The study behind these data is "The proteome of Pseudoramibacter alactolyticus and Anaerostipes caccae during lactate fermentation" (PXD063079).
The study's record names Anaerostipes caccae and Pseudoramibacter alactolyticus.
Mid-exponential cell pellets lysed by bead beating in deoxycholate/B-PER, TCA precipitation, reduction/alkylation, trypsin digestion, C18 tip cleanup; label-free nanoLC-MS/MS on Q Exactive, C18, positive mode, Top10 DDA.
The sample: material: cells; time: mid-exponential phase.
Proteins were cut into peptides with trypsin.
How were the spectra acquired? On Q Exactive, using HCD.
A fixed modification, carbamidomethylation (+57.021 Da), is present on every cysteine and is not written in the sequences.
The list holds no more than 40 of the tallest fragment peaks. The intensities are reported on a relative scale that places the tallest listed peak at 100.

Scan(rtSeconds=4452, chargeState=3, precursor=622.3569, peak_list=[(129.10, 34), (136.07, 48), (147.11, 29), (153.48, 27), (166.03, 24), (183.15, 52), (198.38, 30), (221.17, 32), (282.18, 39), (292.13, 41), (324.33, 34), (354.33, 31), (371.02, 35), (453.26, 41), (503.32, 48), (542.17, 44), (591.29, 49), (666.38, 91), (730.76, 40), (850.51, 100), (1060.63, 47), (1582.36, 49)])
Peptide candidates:
#1 YQWLTIPLALYGTVVK, probability 0.90
Elemental formula: C92H141N19O22
Calculated monoisotopic mass: 1864.0499 Da
Precursor error: -0.5 ppm
Cleavages seen: 7 of 15
From protein: M18 family aminopeptidase (HMP0721_0845, E6MFT4)
Order taken from the database: Y1-Q2, W3-L4, T5-I6, P7-L8, A9-L10, G12-V15
Interpreted peaks: y8 850.51, y6 666.38, b4 591.29, y5 503.32, Y immonium 136.07, y10 1060.63, b2 292.13, PLA internal 282.18, y1-H2O 129.10, y1 147.11